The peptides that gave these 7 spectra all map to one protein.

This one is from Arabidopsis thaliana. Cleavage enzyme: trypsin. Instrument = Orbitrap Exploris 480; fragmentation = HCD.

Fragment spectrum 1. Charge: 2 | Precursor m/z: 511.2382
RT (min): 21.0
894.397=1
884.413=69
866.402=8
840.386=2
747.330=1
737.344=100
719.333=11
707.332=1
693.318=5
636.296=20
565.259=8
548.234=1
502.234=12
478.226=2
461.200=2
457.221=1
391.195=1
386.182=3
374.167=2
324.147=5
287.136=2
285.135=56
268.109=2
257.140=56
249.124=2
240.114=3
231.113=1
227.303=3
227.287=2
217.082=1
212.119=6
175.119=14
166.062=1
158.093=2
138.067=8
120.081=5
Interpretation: HFTASSSER (0.99)
Fragment matches: 737.344 [y7], 884.413 [y8], 257.140 [a2], 285.135 [b2], 636.296 [y6], 175.119 [y1], 502.234 [prec-H2O^2], 719.333 [y7-H2O], 866.402 [y8-H2O], 565.259 [y5], 120.081 [immonium F], 386.182 [b3], 374.167 [y3-NH3], 478.226 [y4], 287.136 [y2-NH3], 158.093 [y1-NH3], 461.200 [y4-NH3], 249.124 [internal FT], 217.082 [internal SE], 231.113 [internal FT-H2O], 391.195 [y3], 548.234 [y5-NH3], 457.221 [b4]

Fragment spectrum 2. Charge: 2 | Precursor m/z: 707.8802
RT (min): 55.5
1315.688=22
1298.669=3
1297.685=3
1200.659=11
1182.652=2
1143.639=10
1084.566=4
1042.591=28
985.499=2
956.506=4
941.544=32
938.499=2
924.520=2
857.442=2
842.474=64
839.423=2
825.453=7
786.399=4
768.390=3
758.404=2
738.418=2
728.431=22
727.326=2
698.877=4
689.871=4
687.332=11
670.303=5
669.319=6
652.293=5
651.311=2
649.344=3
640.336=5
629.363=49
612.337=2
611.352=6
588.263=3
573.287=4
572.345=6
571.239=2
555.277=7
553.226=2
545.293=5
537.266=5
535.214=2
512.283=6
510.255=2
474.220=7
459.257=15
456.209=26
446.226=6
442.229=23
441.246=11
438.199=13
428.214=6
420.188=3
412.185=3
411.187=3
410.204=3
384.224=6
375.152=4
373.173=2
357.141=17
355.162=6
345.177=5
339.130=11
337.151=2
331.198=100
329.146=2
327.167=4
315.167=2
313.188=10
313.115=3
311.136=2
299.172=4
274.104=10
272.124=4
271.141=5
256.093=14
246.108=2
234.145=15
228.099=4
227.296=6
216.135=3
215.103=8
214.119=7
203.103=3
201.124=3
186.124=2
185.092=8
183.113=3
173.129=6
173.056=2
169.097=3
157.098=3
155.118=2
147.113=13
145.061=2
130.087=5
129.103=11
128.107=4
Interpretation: VN(deam)GTTVNVGIQPSK (0.99)
Fragment matches: 331.198 [y3], 842.474 [y8], 629.363 [y6], 941.544 [y9], 1042.591 [y10], 456.209 [b5-H2O], 442.229 [y4-NH3], 728.431 [y7], 1315.688 [y13], 234.145 [y2], 459.257 [y4], 256.093 [internal N(deam)GT-H2O], 147.113 [y1], 441.246 [y4-H2O], 687.332 [b7], 129.103 [y1-H2O], 1200.659 [y12], 313.188 [y3-H2O], 274.104 [internal N(deam)GT], 1143.639 [y11], 215.103 [b2], 185.092 [internal PS], 474.220 [b5], 555.277 [b6-H2O], 214.119 [internal VN], 825.453 [y8-NH3], 669.319 [b7-H2O], 355.162 [b4-H2O], 572.345 [y5], 173.129 [internal TV-CO], 384.224 [internal NVGI], 446.226 [a5], 611.352 [y6-H2O], 545.293 [a6], 670.303 [b7-NH3], 271.141 [internal NVG], 130.087 [y1-NH3], 345.177 [a4], 272.124 [b3], 956.506 [b10], 786.399 [b8], 375.152 [internal N(deam)GTT], 698.877 [prec-H2O^2], 1084.566 [b11], 573.287 [b6], 299.172 [internal GIQ], 203.103 [internal TT], 1298.669 [y13-NH3], 157.098 [internal VG], 1297.685 [y13-H2O], 216.135 [y2-H2O], 201.124 [internal TV], 649.344 [y13-H2O^2], 183.113 [internal TV-H2O], 768.390 [b8-H2O], 373.173 [b4], 186.124 [internal VN-CO], 145.061 [internal N(deam)G-CO], 938.499 [b10-H2O], 758.404 [a8], 1182.652 [y12-H2O], 924.520 [y9-NH3], 612.337 [y6-NH3], 173.056 [internal N(deam)G], 315.167 [internal TVN]

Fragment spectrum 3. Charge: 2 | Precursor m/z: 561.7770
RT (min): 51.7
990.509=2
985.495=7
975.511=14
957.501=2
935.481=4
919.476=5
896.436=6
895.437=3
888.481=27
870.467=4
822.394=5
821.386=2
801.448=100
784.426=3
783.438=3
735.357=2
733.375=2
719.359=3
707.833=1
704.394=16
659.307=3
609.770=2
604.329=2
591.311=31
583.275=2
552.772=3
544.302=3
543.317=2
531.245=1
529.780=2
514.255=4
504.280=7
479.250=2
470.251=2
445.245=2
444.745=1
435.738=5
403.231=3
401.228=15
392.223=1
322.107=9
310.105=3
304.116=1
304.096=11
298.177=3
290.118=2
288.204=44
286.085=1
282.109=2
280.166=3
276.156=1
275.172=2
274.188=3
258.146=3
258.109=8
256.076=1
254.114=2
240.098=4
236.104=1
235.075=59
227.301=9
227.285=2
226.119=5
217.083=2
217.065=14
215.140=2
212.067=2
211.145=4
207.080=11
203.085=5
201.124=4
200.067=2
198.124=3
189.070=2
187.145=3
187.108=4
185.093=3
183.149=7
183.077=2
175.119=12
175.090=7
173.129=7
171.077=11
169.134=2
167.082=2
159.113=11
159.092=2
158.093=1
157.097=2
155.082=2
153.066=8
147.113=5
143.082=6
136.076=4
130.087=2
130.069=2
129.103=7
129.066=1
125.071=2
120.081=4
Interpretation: M(ox)SSPLSTDLR (0.99)
Fragment matches: 801.448 [y7], 235.075 [b2], 288.204 [y2], 591.311 [y5], 888.481 [y8], 704.394 [y6], 401.228 [y7^2], 217.065 [b2-H2O], 975.511 [y9], 175.119 [y1], 207.080 [a2], 171.077 [b2-CH4SO], 304.096 [b3-H2O], 322.107 [b3], 258.109 [b3-CH4SO], 173.129 [internal LS-CO], 504.280 [y4], 183.149 [internal PL-CO], 435.738 [y8-H2O^2], 201.124 [internal LS], 211.145 [internal PL], 870.467 [y8-H2O], 514.255 [internal PLSTD], 783.438 [y7-H2O], 185.093 [internal SP], 403.231 [y3], 280.166 [internal SPL-H2O], 552.772 [prec-H2O^2], 298.177 [internal SPL], 784.426 [y7-NH3], 957.501 [y9-H2O], 157.097 [internal SP-CO], 167.082 [internal SP-H2O], 479.250 [y9-H2O^2], 529.780 [prec-CH4SO^2], 217.083 [internal TD], 158.093 [y1-NH3], 304.116 [internal STD], 444.745 [y8^2], 392.223 [y7-H2O^2]

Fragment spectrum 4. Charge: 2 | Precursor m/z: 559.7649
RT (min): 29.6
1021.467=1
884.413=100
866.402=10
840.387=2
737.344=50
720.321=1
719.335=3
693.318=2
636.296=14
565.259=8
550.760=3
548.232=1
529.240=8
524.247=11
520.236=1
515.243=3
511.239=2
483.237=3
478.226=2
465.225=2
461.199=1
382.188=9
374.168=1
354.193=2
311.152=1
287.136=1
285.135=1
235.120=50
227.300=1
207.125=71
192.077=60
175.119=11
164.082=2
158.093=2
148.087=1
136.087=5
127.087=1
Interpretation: (+26)-AHFTASSSER (0.90)
Fragment matches: 884.413 [y8], 207.125 [a2], 235.120 [b2], 737.344 [y7], 636.296 [y6], 175.119 [y1], 866.402 [y8-H2O], 382.188 [b3], 565.259 [y5], 719.335 [y7-H2O], 483.237 [b4], 550.760 [prec-H2O^2], 354.193 [a3], 511.239 [y9^2], 478.226 [y4], 465.225 [b4-H2O], 158.093 [y1-NH3], 285.135 [internal HF], 720.321 [y7-NH3], 548.232 [y5-NH3], 1021.467 [y9], 374.168 [y3-NH3], 287.136 [y2-NH3], 461.199 [y4-NH3]

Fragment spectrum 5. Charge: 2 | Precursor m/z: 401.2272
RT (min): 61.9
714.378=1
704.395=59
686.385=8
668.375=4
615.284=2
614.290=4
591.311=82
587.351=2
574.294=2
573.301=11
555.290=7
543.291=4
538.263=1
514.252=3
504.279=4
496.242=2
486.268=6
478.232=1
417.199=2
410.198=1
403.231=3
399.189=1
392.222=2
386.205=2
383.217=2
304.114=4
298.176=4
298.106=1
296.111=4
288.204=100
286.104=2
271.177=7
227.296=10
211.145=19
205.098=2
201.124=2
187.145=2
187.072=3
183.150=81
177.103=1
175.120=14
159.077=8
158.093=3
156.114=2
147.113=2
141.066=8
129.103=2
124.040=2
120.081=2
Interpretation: PLSTDLR (0.99)
Fragment matches: 288.204 [y2], 591.311 [y5], 183.150 [a2], 704.395 [y6], 211.145 [b2], 175.120 [y1], 573.301 [y5-H2O], 686.385 [y6-H2O], 271.177 [y2-NH3], 486.268 [y4-H2O], 504.279 [y4], 304.114 [internal STD], 298.176 [b3], 158.093 [y1-NH3], 514.252 [b5], 403.231 [y3], 392.222 [prec-H2O^2], 386.205 [y3-NH3], 286.104 [internal STD-H2O], 417.199 [internal LSTD], 201.124 [internal LS], 496.242 [b5-H2O]

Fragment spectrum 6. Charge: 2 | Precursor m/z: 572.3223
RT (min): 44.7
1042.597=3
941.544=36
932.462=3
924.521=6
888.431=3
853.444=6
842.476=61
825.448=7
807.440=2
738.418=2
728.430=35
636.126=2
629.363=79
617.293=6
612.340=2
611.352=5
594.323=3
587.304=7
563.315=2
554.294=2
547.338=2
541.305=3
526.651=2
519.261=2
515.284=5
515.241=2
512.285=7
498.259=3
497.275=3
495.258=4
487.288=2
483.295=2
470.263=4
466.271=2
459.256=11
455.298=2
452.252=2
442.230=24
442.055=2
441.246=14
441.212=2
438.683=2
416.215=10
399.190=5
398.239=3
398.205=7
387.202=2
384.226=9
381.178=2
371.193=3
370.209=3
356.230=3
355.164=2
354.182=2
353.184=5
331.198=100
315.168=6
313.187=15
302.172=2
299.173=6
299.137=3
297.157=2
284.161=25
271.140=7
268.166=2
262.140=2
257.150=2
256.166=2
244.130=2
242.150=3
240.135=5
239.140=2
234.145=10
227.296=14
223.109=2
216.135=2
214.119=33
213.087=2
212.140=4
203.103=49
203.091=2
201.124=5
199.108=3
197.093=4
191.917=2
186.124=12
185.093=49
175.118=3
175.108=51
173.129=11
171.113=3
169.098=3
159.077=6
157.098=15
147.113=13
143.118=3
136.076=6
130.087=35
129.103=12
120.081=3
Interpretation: TTVNVGIQPSK (0.99)
Fragment matches: 331.198 [y3], 629.363 [y6], 842.476 [y8], 175.108 [a2], 203.103 [b2], 185.093 [b2-H2O], 941.544 [y9], 728.430 [y7], 130.087 [y1-NH3], 214.119 [internal VN], 284.161 [b3-H2O], 442.230 [y4-NH3], 157.098 [internal VG], 313.187 [y3-H2O], 441.246 [y4-H2O], 147.113 [y1], 186.124 [internal VN-CO], 129.103 [y1-H2O], 459.256 [y4], 173.129 [internal TV-CO], 416.215 [b4], 234.145 [y2], 384.226 [internal NVGI], 271.140 [internal NVG], 825.448 [y8-NH3], 398.205 [b4-H2O], 315.168 [internal TVN], 299.173 [internal GIQ], 924.521 [y9-NH3], 515.284 [b5], 611.352 [y6-H2O], 399.190 [b4-NH3], 201.124 [internal TV], 497.275 [b5-H2O], 398.239 [internal VGIQ], 370.209 [internal VNVG], 143.118 [internal GI-CO], 171.113 [internal GI], 1042.597 [y10], 498.259 [b5-NH3], 242.150 [internal IQ], 216.135 [y2-H2O], 302.172 [b3], 297.157 [internal TVN-H2O], 487.288 [a5], 563.315 [prec-H2O^2], 612.340 [y6-NH3], 554.294 [b6-H2O]

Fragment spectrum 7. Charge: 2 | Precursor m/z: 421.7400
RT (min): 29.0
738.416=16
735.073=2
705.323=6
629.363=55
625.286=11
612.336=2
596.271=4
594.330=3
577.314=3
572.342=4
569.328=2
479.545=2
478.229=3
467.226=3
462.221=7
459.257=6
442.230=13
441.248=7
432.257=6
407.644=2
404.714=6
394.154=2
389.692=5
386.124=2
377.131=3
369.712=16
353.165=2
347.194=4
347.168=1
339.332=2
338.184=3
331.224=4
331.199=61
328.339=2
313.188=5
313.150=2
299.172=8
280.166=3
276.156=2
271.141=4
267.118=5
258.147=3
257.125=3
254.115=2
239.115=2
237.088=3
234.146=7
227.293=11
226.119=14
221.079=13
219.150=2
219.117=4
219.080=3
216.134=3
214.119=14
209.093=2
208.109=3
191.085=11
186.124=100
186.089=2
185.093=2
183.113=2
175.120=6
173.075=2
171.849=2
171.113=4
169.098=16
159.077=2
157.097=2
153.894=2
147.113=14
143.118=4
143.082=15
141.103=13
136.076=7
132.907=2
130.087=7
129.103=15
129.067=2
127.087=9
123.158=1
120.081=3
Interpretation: NVGIQPSK (0.99)
Fragment matches: 186.124 [a2], 331.199 [y3], 629.363 [y6], 129.103 [y1-H2O], 147.113 [y1], 214.119 [b2], 226.119 [internal QP], 442.230 [y4-NH3], 299.172 [internal GIQ], 234.146 [y2], 441.248 [y4-H2O], 130.087 [y1-NH3], 459.257 [y4], 313.188 [y3-H2O], 143.118 [internal GI-CO], 572.342 [y5], 271.141 [b3], 171.113 [internal GI], 216.134 [y2-H2O], 185.093 [internal PS], 157.097 [internal VG], 313.150 [internal QPS], 612.336 [y6-NH3], 254.115 [b3-NH3]

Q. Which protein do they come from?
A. Large ribosomal subunit protein uL24z (RPL26A, P51414).

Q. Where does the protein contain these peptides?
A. AHFTASSSER (17-26), HFTASSSER (18-26), MSSPLSTDLR (30-39), PLSTDLR (33-39), VNGTTVNVGIQPSK (89-102), TTVNVGIQPSK (92-102), NVGIQPSK (95-102).

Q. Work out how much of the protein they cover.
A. 34 out of 146 residues (23%).